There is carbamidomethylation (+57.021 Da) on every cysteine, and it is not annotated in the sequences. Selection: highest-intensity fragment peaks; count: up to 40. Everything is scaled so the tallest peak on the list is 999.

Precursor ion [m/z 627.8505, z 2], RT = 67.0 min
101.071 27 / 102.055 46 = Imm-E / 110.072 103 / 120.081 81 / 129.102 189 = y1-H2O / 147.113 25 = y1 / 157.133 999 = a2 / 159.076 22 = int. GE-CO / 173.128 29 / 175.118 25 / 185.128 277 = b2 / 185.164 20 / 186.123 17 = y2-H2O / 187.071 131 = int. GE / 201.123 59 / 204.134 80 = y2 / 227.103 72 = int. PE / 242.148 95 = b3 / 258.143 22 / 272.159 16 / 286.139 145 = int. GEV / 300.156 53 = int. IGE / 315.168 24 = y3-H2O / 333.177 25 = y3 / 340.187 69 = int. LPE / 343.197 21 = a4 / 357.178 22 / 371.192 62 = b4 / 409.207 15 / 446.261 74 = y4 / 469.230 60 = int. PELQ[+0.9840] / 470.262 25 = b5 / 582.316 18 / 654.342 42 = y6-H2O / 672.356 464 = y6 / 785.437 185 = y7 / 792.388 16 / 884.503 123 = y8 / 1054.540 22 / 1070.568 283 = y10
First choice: AIGEVLPELQ[+0.9840]GK 0.99
Modifications: deamidation on Q10 | Calculated mass: 1253.6867 Da | Precursor mass error: -0.2 ppm | Backbone bonds with an ion: 9 of 11 | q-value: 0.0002 | Neutral mass: 1253.686 Da

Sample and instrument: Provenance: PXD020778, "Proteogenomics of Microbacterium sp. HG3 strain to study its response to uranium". Sampled organism(s): Microbacterium sp. The sample: strain: HG3. The protease here was trypsin. These spectra were measured on Q Exactive HF.